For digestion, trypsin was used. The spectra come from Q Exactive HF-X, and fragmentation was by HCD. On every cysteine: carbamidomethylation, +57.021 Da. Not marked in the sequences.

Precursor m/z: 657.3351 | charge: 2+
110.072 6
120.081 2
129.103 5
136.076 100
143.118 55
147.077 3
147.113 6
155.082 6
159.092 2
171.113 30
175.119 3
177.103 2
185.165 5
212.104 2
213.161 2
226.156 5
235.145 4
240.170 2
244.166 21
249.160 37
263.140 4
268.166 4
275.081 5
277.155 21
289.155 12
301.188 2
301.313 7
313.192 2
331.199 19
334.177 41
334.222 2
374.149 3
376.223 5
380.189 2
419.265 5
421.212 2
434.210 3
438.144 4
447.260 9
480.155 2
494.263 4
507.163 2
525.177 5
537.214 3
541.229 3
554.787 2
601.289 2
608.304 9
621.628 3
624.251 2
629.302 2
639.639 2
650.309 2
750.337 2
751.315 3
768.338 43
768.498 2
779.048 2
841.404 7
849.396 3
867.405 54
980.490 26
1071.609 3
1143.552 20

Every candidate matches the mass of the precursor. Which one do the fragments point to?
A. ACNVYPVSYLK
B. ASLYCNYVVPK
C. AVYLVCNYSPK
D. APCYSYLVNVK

AVYLVCNYSPK, option C. In terms of matched b and y ions, the counts are 1 for A, 2 for B, 13 for C and 1 for D.

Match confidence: 99%
Assignments:
y1-H2O 129.103
imm Y 136.076
a2 143.118
y1 147.113
b2 171.113
int. LV-CO 185.165
int. LV 213.161
y2-H2O 226.156
int. VY-CO 235.145
y2 244.166
int. YL-CO 249.160
int. VY 263.140
int. CN 275.081
int. YL 277.155
y3 331.199
b3 334.177
int. VCN 374.149
int. VYL 376.223
a4 419.265
y7²⁺ 434.210
int. CNY 438.144
b4 447.260
y4 494.263
int. CNYS 525.177
int. VCNY 537.214
y5 608.304
y6-NH3 751.315
y6 768.338
y7-H2O 849.396
y7 867.405
y8 980.490
y9 1143.552